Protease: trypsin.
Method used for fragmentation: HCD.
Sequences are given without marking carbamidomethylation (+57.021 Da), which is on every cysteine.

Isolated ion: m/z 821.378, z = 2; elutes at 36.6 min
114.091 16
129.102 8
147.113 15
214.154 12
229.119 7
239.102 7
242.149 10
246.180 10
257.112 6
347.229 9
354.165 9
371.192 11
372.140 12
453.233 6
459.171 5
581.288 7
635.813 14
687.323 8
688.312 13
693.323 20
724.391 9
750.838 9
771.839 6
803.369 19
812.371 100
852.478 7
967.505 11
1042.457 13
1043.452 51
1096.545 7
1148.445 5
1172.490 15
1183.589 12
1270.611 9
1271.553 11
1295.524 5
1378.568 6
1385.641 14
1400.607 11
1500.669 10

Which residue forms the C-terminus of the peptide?
Lysine, written K.

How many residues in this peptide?
Number of residues: 14.

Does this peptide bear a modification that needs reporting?
Yes, the following: acetylation on the N-terminus.

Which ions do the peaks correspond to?
147.11 is y1 +K, 246.18 is y2 +V, 347.23 is y3 +T, 724.39 is y6 +TEF, 852.48 is y7 +K, 967.51 is y8 +D, 1096.55 is y9 +E, 1183.59 is y10 +S, 1270.61 is y11 +S, 635.81 is y11²⁺, 1385.64 is y12 +D, 693.32 is y12²⁺, 1500.67 is y13 +D, 750.84 is y13²⁺, 257.11 is b2 +(ac)-VD, 372.14 is b3 +D, 459.17 is b4 +S, 1148.45 is b10, 1295.52 is b11 +F, 129.10 is y1-H2O, 239.10 is b2-H2O, 1378.57 is b12-H2O, 114.09 is a1, 229.12 is a2, 812.37 is p-H2O²⁺

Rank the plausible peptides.
(ac)-VDDSSEDKTEFTVK (high, 99%)

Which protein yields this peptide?
Alanine--tRNA ligase, cytoplasmic (AARS1, P49588), residues 551 to 564.

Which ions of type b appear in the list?
b2, b3, b4, b10 and b11.

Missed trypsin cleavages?
1 in total, after K8.

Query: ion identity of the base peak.
m/z 812.371 is assigned as p-H2O²⁺, that is, the whole peptide after loss of water.